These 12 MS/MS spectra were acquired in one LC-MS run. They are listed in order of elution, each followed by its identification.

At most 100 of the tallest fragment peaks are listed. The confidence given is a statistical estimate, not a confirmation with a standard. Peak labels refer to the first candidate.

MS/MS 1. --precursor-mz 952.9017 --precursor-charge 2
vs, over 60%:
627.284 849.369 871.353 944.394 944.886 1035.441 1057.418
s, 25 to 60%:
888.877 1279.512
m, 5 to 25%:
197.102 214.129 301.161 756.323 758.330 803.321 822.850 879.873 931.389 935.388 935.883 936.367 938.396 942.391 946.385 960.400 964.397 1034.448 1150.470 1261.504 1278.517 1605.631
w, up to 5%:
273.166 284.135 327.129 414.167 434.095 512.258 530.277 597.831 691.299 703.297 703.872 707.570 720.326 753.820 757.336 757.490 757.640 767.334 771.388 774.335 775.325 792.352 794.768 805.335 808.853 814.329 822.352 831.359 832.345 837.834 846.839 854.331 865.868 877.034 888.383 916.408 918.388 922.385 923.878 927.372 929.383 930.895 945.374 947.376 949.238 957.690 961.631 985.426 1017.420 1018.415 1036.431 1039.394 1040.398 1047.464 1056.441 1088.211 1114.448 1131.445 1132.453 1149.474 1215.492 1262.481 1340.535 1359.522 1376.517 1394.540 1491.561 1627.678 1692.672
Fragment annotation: 691.30 -> y6; 792.35 -> y7; 849.37 -> y8; 1034.45 -> y10; 1149.47 -> y11; 1278.52 -> y12; 214.13 -> b2; 301.16 -> b3; 512.26 -> b5; 627.28 -> b6; 756.32 -> b7; 871.35 -> b8; 942.39 -> b9; 1056.44 -> b10; 822.35 -> b16++; 774.34 -> y7-H2O; 775.33 -> y7-NH3; 831.36 -> y8-H2O; 832.35 -> y8-NH3; 946.39 -> y9-NH3; 1017.42 -> y10-NH3; 1132.45 -> y11-NH3; 1376.52 -> y13-NH3; 837.83 -> y16-NH3++; 197.10 -> b2-NH3; 284.14 -> b3-NH3; 854.33 -> b8-NH3; 1340.54 -> b14-H2O; 273.17 -> a3; 944.39 -> precursor-NH3++; 327.13 -> int(PND); 1018.42 -> y10-NH3 isotope
Top hit: GRSPNDEDANGTGSRENE
Confidence in the match: 0.99
Runners-up: nothing close
Theoretical neutral mass: 1903.7892 Da
Explained intensity: 43%
Bond coverage: 11 of 17
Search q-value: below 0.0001
Organism: Pisum sativum
Precursor neutral mass: 1903.789 Da

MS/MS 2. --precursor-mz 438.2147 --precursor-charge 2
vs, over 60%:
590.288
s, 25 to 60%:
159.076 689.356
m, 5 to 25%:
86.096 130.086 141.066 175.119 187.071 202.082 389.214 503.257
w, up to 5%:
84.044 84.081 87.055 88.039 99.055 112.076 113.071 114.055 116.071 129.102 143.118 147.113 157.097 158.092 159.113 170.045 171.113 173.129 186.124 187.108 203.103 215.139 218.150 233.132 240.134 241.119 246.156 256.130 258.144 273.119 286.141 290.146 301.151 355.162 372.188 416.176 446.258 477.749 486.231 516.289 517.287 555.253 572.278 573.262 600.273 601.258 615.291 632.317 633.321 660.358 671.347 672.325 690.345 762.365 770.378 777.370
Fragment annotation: 175.12 -> y1; 290.15 -> y2; 389.21 -> y3; 503.26 -> y4; 590.29 -> y5; 689.36 -> y6; 187.07 -> b2; 286.14 -> b3; 158.09 -> y1-NH3; 273.12 -> y2-NH3; 372.19 -> y3-NH3; 486.23 -> y4-NH3; 572.28 -> y5-H2O; 573.26 -> y5-NH3; 671.35 -> y6-H2O; 672.33 -> y6-NH3; 355.16 -> b4-H2O; 88.04 -> a1; 159.08 -> a2; 258.14 -> a3; 143.12 -> int(AV-CO); 159.11 -> int(VS-CO); 171.11 -> int(AV); 187.11 -> int(VS); 202.08 -> int(SN); 301.15 -> int(VSN); 416.18 -> int(SNVD); 87.06 -> N immonium
Top hit: DAVSNVDR
Confidence in the match: 0.99
Runners-up: nothing close
Theoretical neutral mass: 874.4145 Da
Explained intensity: 79%
Bond coverage: 6 of 7
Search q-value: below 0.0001
Precursor neutral mass: 874.415 Da

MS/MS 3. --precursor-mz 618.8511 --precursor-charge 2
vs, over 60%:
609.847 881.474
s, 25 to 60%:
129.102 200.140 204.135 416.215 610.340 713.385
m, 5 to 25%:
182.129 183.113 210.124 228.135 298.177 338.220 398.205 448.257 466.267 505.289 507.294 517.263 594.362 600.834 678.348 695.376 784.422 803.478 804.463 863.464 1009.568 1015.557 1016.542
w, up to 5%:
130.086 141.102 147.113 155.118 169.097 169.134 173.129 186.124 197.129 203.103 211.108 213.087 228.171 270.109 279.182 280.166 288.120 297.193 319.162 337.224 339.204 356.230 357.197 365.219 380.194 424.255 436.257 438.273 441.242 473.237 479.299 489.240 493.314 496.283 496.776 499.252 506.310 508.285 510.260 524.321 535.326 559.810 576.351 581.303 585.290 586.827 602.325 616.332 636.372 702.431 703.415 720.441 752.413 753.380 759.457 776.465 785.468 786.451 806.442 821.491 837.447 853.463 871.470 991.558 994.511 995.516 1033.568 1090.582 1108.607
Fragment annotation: 147.11 -> y1; 204.14 -> y2; 319.16 -> y3; 416.22 -> y4; 517.26 -> y5; 616.33 -> y6; 713.39 -> y7; 357.20 -> y7++; 784.42 -> y8; 881.47 -> y9; 441.24 -> y9++; 1009.57 -> y10; 505.29 -> y10++; 228.14 -> b2; 356.23 -> b3; 524.32 -> b5; 720.44 -> b7; 821.49 -> b8; 1033.57 -> b10; 1090.58 -> b11; 129.10 -> y1-H2O; 130.09 -> y1-NH3; 186.12 -> y2-H2O; 398.21 -> y4-H2O; 499.25 -> y5-H2O; 695.38 -> y7-H2O; 863.46 -> y9-H2O; 991.56 -> y10-H2O; 496.28 -> y10-H2O++; 496.78 -> y10-NH3++; 210.12 -> b2-H2O; 211.11 -> b2-NH3; 338.22 -> b3-H2O; 339.20 -> b3-NH3; 436.26 -> b4-NH3; 506.31 -> b5-H2O; 507.29 -> b5-NH3; 702.43 -> b7-H2O; 703.42 -> b7-NH3; 803.48 -> b8-H2O; 804.46 -> b8-NH3; 1015.56 -> b10-H2O; 1016.54 -> b10-NH3; 508.29 -> b10-H2O++; 200.14 -> a2; 609.85 -> precursor-H2O++; 610.34 -> precursor-NH3++; 141.10 -> int(PA-CO); 169.10 -> int(PA); 169.13 -> int(PV-CO); 197.13 -> int(PV); 213.09 -> int(PD); 228.17 -> int(VK); 270.11 -> int(PDG); 280.17 -> int(PVT-H2O); 297.19 -> int(KPA); 298.18 -> int(PVT); 365.22 -> int(PAPV); 466.27 -> int(PAPVT); 510.26 -> int(PVTPD)
Top hit: QVKPAPVTPDGK
Confidence in the match: 0.99
Runners-up: nothing close
Theoretical neutral mass: 1235.6874 Da
Explained intensity: 86%
Bond coverage: 10 of 11
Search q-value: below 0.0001
Organism: Pisum sativum
Precursor neutral mass: 1235.688 Da

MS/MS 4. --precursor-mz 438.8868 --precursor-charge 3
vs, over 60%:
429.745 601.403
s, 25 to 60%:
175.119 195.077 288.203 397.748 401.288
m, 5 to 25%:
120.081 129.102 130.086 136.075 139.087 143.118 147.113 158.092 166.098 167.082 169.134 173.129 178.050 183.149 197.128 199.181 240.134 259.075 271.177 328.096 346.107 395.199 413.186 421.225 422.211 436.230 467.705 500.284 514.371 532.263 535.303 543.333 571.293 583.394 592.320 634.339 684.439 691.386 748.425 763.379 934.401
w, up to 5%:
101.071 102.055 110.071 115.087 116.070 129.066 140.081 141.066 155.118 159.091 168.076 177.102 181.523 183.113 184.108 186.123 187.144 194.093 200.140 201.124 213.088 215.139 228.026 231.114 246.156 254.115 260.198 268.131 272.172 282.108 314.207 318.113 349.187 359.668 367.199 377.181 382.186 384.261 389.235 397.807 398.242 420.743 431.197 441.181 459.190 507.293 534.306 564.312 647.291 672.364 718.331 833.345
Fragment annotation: 175.12 -> y1; 532.26 -> y4; 647.29 -> y5; 718.33 -> y6; 359.67 -> y6++; 934.40 -> y8; 467.71 -> y8++; 382.19 -> y10+++; 158.09 -> y1-NH3; 459.19 -> y8-NH3++; 143.12 -> a2; 110.07 -> H immonium; 136.08 -> Y immonium
Top hit: GIPITDADHYGR
Confidence in the match: 0.90
Runners-up: nothing close
Theoretical neutral mass: 1313.6364 Da
Explained intensity: 12%
Bond coverage: 6 of 11
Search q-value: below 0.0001
Organism: Pisum sativum
Precursor neutral mass: 1313.639 Da

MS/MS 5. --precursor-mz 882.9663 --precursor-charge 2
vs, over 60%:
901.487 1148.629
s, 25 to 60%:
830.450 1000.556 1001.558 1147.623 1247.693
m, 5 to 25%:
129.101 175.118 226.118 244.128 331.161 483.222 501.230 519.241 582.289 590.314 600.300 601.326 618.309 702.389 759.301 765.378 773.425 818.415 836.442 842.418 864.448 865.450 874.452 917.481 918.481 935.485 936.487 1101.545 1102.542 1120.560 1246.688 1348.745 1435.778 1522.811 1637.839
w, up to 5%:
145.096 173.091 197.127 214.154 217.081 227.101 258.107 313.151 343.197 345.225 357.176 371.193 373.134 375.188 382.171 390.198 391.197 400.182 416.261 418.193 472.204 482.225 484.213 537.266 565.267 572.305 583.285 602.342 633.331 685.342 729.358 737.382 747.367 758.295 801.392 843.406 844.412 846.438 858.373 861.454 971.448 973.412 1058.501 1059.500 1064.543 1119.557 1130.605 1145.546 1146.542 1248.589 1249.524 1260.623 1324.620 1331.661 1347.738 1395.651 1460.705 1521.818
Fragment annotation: 175.12 -> y1; 345.23 -> y3; 416.26 -> y4; 702.39 -> y7; 773.43 -> y8; 830.45 -> y9; 901.49 -> y10; 1000.56 -> y11; 1147.62 -> y12; 1246.69 -> y13; 1347.74 -> y14; 1521.82 -> y16; 244.13 -> b2; 331.16 -> b3; 418.19 -> b4; 519.24 -> b5; 618.31 -> b6; 765.38 -> b7; 864.45 -> b8; 935.49 -> b9; 1130.61 -> y12-NH3; 226.12 -> b2-H2O; 227.10 -> b2-NH3; 313.15 -> b3-H2O; 400.18 -> b4-H2O; 501.23 -> b5-H2O; 600.30 -> b6-H2O; 747.37 -> b7-H2O; 846.44 -> b8-H2O; 917.48 -> b9-H2O; 1331.66 -> b14-H2O; 1460.71 -> b16-NH3; 390.20 -> a4; 590.31 -> a6; 737.38 -> a7; 874.45 -> precursor-NH3++; 145.10 -> int(AT-CO); 173.09 -> int(AT); 375.19 -> int(SSTV); 918.48 -> b9-H2O isotope; 936.49 -> b9 isotope; 1001.56 -> y11 isotope
Top hit: KDSSTVFVAGATGQAGIR
Confidence in the match: 0.99
Runners-up: nothing close
Theoretical neutral mass: 1763.9166 Da
Explained intensity: 54%
Bond coverage: 13 of 17
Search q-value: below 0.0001
Organism: Pisum sativum
Precursor neutral mass: 1763.918 Da

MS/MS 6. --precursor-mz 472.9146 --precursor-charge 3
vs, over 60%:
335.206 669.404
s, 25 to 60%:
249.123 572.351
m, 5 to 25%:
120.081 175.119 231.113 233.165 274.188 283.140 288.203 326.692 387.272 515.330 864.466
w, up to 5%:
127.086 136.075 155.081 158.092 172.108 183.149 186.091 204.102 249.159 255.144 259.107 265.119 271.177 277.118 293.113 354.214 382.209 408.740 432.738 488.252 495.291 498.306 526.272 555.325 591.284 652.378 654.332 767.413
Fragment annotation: 175.12 -> y1; 274.19 -> y2; 526.27 -> y4; 654.33 -> y5; 767.41 -> y6; 864.47 -> y7; 432.74 -> y7++; 158.09 -> y1-NH3; 488.25 -> y8-H2O++; 233.17 -> a2; 120.08 -> F immonium; 136.08 -> Y immonium
Top hit: FIYEPIQHDVR
Confidence in the match: 0.90
Runners-up: nothing close
Theoretical neutral mass: 1415.7197 Da
Explained intensity: 14%
Bond coverage: 6 of 10
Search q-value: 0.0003
Organism: Pisum sativum
Precursor neutral mass: 1415.722 Da
Apparently also in the isolation window: EFPGQVLR, charge 2, m/z 473.26; its peaks: 277.12 -> b2; 288.20 -> y2; 387.27 -> y3; 515.33 -> y4; 572.35 -> y5; 669.40 -> y6

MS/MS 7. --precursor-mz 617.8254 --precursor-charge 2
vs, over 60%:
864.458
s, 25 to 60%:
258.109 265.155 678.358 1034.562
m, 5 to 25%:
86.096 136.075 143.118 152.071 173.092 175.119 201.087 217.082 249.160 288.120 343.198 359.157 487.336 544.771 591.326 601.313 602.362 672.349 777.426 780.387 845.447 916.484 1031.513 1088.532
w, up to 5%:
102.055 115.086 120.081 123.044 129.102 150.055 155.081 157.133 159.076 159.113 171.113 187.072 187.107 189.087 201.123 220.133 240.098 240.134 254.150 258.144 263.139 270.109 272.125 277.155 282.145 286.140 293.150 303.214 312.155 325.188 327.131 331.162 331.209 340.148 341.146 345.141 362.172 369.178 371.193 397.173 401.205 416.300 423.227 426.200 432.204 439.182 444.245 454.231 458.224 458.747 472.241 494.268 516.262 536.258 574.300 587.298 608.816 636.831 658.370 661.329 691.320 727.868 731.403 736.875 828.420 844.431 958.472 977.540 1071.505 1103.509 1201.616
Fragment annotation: 175.12 -> y1; 331.21 -> y3; 494.27 -> y4; 591.33 -> y5; 678.36 -> y6; 777.43 -> y7; 864.46 -> y8; 977.54 -> y9; 1034.56 -> y10; 201.09 -> b2; 258.11 -> b3; 371.19 -> b4; 458.22 -> b5; 574.30 -> y5-NH3; 661.33 -> y6-NH3; 240.10 -> b3-H2O; 173.09 -> a2; 343.20 -> a4; 608.82 -> precursor-H2O++; 143.12 -> int(GI-CO); 159.08 -> int(EG-CO); 159.11 -> int(SV-CO); 171.11 -> int(GI); 187.07 -> int(EG); 187.11 -> int(SV); 201.12 -> int(IS); 240.13 -> int(GIS-H2O); 258.14 -> int(GIS); 86.10 -> L/I immonium; 102.06 -> E immonium; 136.08 -> Y immonium
Top hit: AEGISVSPYGVR
Confidence in the match: 0.99
Runners-up: nothing close
Theoretical neutral mass: 1233.6354 Da
Explained intensity: 55%
Bond coverage: 9 of 11
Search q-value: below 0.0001
Organism: Pisum sativum
Precursor neutral mass: 1233.636 Da

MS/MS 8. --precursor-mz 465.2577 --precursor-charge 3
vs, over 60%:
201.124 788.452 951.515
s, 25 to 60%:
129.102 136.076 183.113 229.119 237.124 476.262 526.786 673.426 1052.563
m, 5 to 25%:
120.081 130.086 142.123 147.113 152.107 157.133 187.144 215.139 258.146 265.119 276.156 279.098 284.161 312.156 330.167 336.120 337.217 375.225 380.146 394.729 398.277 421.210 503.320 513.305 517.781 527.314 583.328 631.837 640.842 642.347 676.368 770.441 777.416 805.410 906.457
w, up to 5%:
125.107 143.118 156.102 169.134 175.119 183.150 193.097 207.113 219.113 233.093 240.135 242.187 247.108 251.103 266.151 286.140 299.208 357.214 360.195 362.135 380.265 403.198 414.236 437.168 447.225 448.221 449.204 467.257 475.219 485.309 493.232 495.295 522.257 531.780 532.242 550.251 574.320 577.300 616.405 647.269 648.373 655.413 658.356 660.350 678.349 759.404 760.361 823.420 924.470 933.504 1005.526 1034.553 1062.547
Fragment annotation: 147.11 -> y1; 276.16 -> y2; 375.23 -> y3; 503.32 -> y4; 616.41 -> y5; 673.43 -> y6; 337.22 -> y6++; 788.45 -> y7; 394.73 -> y7++; 951.52 -> y8; 476.26 -> y8++; 1052.56 -> y9; 526.79 -> y9++; 583.33 -> y10++; 640.84 -> y11++; 229.12 -> b2; 129.10 -> y1-H2O; 130.09 -> y1-NH3; 258.15 -> y2-H2O; 357.21 -> y3-H2O; 485.31 -> y4-H2O; 655.41 -> y6-H2O; 770.44 -> y7-H2O; 933.50 -> y8-H2O; 467.26 -> y8-H2O++; 1034.55 -> y9-H2O; 517.78 -> y9-H2O++; 574.32 -> y10-H2O++; 631.84 -> y11-H2O++; 201.12 -> a2; 187.14 -> int(LT-CO); 215.14 -> int(LT); 237.12 -> int(TY-CO); 242.19 -> int(LK); 247.11 -> int(TY-H2O); 251.10 -> int(YD-CO); 265.12 -> int(TY); 279.10 -> int(YD); 286.14 -> int(DGL); 299.21 -> int(GLK); 312.16 -> int(DLT-H2O); 330.17 -> int(DLT); 336.12 -> int(YDG); 362.14 -> int(TYD-H2O); 380.15 -> int(TYD); 398.28 -> int(GLKV); 414.24 -> int(DGLK); 437.17 -> int(TYDG); 449.20 -> int(YDGL); 493.23 -> int(DLTY); 136.08 -> Y immonium
Top hit: LDLTYDGLKVEK
Confidence in the match: 0.99
Runners-up: nothing close
Theoretical neutral mass: 1392.7500 Da
Explained intensity: 78%
Bond coverage: 11 of 11
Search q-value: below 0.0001
Organism: Pisum sativum
Precursor neutral mass: 1392.751 Da

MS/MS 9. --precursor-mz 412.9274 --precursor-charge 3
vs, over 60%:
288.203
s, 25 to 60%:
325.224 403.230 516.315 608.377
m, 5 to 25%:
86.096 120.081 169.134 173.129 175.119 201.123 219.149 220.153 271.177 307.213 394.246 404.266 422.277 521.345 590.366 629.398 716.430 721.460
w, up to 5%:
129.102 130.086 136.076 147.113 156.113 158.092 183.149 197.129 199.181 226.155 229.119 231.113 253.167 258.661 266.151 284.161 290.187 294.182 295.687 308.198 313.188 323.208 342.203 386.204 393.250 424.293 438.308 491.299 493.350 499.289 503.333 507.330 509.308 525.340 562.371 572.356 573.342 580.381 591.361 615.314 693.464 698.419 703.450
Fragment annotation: 175.12 -> y1; 288.20 -> y2; 403.23 -> y3; 516.32 -> y4; 258.66 -> y4++; 629.40 -> y5; 716.43 -> y6; 226.16 -> b2; 325.22 -> b3; 422.28 -> b4; 521.35 -> b5; 608.38 -> b6; 721.46 -> b7; 158.09 -> y1-NH3; 271.18 -> y2-NH3; 386.20 -> y3-NH3; 499.29 -> y4-NH3; 698.42 -> y6-H2O; 307.21 -> b3-H2O; 308.20 -> b3-NH3; 404.27 -> b4-H2O; 503.33 -> b5-H2O; 590.37 -> b6-H2O; 295.69 -> b6-H2O++; 703.45 -> b7-H2O; 493.35 -> a5; 580.38 -> a6; 693.46 -> a7; 169.13 -> int(PV-CO); 173.13 -> int(SI-CO); 197.13 -> int(PV); 201.12 -> int(SI); 229.12 -> int(LD); 266.15 -> int(PVS-H2O); 284.16 -> int(PVS); 294.18 -> int(PVP); 342.20 -> int(ILD); 393.25 -> int(PVPV); 86.10 -> L/I immonium
Top hit: KPVPVSILDIR
Confidence in the match: 0.99
Runners-up: nothing close
Theoretical neutral mass: 1235.7602 Da
Explained intensity: 86%
Bond coverage: 9 of 10
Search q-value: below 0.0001
Organism: Pisum sativum
Precursor neutral mass: 1235.760 Da

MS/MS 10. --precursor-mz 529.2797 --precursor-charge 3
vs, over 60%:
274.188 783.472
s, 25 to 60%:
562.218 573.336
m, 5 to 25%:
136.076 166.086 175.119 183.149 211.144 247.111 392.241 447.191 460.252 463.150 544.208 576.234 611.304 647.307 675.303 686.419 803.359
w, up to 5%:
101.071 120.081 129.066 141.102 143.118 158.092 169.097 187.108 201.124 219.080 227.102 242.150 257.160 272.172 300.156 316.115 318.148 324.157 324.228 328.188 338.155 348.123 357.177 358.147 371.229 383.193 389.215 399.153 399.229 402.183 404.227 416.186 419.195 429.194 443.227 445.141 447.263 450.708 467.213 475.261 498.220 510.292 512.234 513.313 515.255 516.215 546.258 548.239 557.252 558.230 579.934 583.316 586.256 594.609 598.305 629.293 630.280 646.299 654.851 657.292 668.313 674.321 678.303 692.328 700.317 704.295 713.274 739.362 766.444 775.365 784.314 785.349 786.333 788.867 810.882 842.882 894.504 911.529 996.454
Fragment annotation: 175.12 -> y1; 274.19 -> y2; 389.22 -> y3; 460.25 -> y4; 573.34 -> y5; 686.42 -> y6; 783.47 -> y7; 392.24 -> y7++; 911.53 -> y8; 247.11 -> b2; 318.15 -> b3; 447.19 -> b4; 562.22 -> b5; 675.30 -> b6; 803.36 -> b7; 158.09 -> y1-NH3; 257.16 -> y2-NH3; 443.23 -> y4-NH3; 766.44 -> y7-NH3; 894.50 -> y8-NH3; 447.26 -> y8-H2O++; 383.19 -> b4-CH4SO; 498.22 -> b5-CH4SO; 544.21 -> b5-H2O; 611.30 -> b6-CH4SO; 657.29 -> b6-H2O; 739.36 -> b7-CH4SO; 785.35 -> b7-H2O; 786.33 -> b7-NH3; 419.20 -> a4; 647.31 -> a6; 775.37 -> a7; 183.15 -> int(PL-CO); 211.14 -> int(PL); 219.08 -> int(M[Oxidation]A); 242.15 -> int(LQ); 300.16 -> int(LAD); 316.12 -> int(AED); 324.23 -> int(PLL); 348.12 -> int(M[Oxidation]AE); 357.18 -> int(DLQ); 463.15 -> int(M[Oxidation]AED); 510.29 -> int(PLLAD); 101.07 -> Q immonium
Top hit: VM[Oxidation]AEDLQPLLADVR
Confidence in the match: 0.99
Runners-up: nothing close
Theoretical neutral mass: 1584.8181 Da
Explained intensity: 81%
Bond coverage: 12 of 13
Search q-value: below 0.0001
Organism: Pisum sativum
Precursor neutral mass: 1584.817 Da

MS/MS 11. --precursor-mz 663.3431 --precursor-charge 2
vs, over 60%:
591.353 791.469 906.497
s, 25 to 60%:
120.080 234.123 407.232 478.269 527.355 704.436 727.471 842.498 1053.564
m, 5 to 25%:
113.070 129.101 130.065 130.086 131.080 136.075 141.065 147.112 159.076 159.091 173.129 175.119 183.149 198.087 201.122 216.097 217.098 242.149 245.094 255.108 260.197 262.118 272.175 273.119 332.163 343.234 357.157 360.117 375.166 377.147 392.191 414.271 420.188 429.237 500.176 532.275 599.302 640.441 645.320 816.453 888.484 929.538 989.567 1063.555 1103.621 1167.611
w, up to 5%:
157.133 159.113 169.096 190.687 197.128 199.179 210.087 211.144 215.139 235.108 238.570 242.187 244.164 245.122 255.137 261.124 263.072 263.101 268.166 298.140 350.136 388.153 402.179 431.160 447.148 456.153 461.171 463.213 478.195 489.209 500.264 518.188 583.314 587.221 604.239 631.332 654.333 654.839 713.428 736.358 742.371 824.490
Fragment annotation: 147.11 -> y1; 260.20 -> y2; 407.23 -> y3; 478.27 -> y4; 591.35 -> y5; 704.44 -> y6; 791.47 -> y7; 906.50 -> y8; 1053.56 -> y9; 1167.61 -> y10; 159.08 -> b2; 273.12 -> b3; 420.19 -> b4; 129.10 -> y1-H2O; 130.09 -> y1-NH3; 242.19 -> y2-H2O; 343.23 -> y3-CH4SO; 414.27 -> y4-CH4SO; 527.36 -> y5-CH4SO; 640.44 -> y6-CH4SO; 727.47 -> y7-CH4SO; 842.50 -> y8-CH4SO; 888.48 -> y8-H2O; 989.57 -> y9-CH4SO; 141.07 -> b2-H2O; 255.11 -> b3-H2O; 402.18 -> b4-H2O; 518.19 -> b5-NH3; 604.24 -> b6-H2O; 131.08 -> a2; 245.12 -> a3; 392.19 -> a4; 654.33 -> precursor-H2O++; 173.13 -> int(SI-CO); 198.09 -> int(TN-H2O); 201.12 -> int(SI); 216.10 -> int(TN); 234.12 -> int(NF-CO); 235.11 -> int(FD-CO); 261.12 -> int(M[Oxidation]L); 262.12 -> int(NF); 263.10 -> int(FD); 332.16 -> int(IAM[Oxidation]); 350.14 -> int(FDS); 377.15 -> int(NFD); 429.24 -> int(DSII); 478.20 -> int(TNFD); 120.08 -> F immonium; 654.84 -> precursor-H2O++ isotope
Top hit: GTNFDSIIAM[Oxidation]LK
Confidence in the match: 0.99
Runners-up: nothing close
Theoretical neutral mass: 1324.6697 Da
Explained intensity: 78%
Bond coverage: 10 of 11
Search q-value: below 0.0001
Organism: Pisum sativum
Precursor neutral mass: 1324.672 Da

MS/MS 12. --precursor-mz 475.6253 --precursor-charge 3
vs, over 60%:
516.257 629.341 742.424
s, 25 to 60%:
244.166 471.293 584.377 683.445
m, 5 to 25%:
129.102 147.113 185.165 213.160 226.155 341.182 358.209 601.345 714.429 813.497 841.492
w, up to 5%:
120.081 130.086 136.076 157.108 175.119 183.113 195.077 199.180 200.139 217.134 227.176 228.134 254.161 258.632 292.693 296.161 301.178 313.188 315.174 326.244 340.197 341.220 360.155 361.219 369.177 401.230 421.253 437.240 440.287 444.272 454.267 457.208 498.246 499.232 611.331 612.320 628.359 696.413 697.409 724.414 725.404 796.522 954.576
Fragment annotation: 147.11 -> y1; 244.17 -> y2; 358.21 -> y3; 471.29 -> y4; 584.38 -> y5; 292.69 -> y5++; 683.45 -> y6; 796.52 -> y7; 254.16 -> b2; 401.23 -> b3; 516.26 -> b4; 258.63 -> b4++; 629.34 -> b5; 315.17 -> b5++; 742.42 -> b6; 841.49 -> b7; 421.25 -> b7++; 954.58 -> b8; 129.10 -> y1-H2O; 130.09 -> y1-NH3; 226.16 -> y2-H2O; 340.20 -> y3-H2O; 341.18 -> y3-NH3; 454.27 -> y4-NH3; 498.25 -> b4-H2O; 499.23 -> b4-NH3; 611.33 -> b5-H2O; 612.32 -> b5-NH3; 724.41 -> b6-H2O; 725.40 -> b6-NH3; 601.35 -> a5; 714.43 -> a6; 813.50 -> a7; 185.17 -> int(LV-CO); 199.18 -> int(LL-CO); 200.14 -> int(LN-CO); 213.16 -> int(LV); 227.18 -> int(LL); 228.13 -> int(LN); 326.24 -> int(LLV); 341.22 -> int(ILN); 360.16 -> int(PFD); 440.29 -> int(VILN); 120.08 -> F immonium
Top hit: RPFDLLVILNPK
Confidence in the match: 0.99
Runners-up: nothing close
Theoretical neutral mass: 1423.8551 Da
Explained intensity: 95%
Bond coverage: 10 of 11
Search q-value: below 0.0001
Organism: Pisum sativum
Precursor neutral mass: 1423.854 Da

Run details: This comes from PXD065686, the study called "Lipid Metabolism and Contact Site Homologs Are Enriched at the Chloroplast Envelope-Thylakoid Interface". The sample was obtained from Lathyrus oleraceus. Sample conditions: material: chloroplast membrane fraction; extract: sucrose gradient membrane fraction, in-gel tryptic digest. Proteolysis: trypsin. Instrument: Orbitrap Eclipse.